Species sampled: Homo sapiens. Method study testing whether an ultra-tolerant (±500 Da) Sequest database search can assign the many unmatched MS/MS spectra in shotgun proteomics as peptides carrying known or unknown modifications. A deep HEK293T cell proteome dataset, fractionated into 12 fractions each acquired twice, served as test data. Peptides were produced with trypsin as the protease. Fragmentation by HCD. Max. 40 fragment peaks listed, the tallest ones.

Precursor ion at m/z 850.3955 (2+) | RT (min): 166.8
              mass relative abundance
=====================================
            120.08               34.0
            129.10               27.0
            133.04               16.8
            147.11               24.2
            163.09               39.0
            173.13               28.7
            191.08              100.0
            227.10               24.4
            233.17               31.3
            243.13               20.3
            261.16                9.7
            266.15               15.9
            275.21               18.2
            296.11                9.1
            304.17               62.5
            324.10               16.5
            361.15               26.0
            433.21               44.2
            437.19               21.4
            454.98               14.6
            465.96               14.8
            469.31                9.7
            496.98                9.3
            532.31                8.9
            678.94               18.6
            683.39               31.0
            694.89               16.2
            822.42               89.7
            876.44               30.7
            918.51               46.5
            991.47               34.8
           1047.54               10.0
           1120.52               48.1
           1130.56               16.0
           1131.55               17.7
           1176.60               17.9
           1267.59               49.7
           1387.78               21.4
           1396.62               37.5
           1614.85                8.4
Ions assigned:
F immonium	120.08
y1-H2O	129.10
y1	147.11
a1	163.09
b1	191.08
IE internal	243.13
y2	275.21
b2	304.17
b3	433.21
y4	532.31
y7	876.44
y8	991.47
y9	1120.52
y10	1267.59
y11	1396.62
Call: (+43.01)-FIEFEDSQEQEKK
How sure: confident
Runners-up: -
PTMs: carbamylation on the N-terminus
Elemental formula: C74H110N18O28
Mass error: +1.6 ppm
Cleavages seen: 9 of 12
Protein: C-Jun-amino-terminal kinase-interacting protein 4 (SPAG9, O60271)
Location: 103-115
Species: Homo sapiens
Stretches of unproven order: S7-E9, Q10-E11